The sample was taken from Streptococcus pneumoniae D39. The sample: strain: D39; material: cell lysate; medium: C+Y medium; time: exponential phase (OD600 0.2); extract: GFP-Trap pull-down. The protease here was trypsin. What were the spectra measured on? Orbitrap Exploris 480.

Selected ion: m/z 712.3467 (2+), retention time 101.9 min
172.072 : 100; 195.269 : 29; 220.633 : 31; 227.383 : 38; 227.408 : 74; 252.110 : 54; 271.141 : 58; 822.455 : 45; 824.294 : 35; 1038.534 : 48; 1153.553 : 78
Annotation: y(6) at 822.455, y(8) +SE at 1038.534, y(9) +D at 1153.553, b(2) +NG at 172.072, b(3) +V at 271.141
Best candidate: NGVDSEYVNWLK - possible, 45%; alternatively NGVDSEYVNWIK - possible, 45%
Measured neutral mass: 1422.679 Da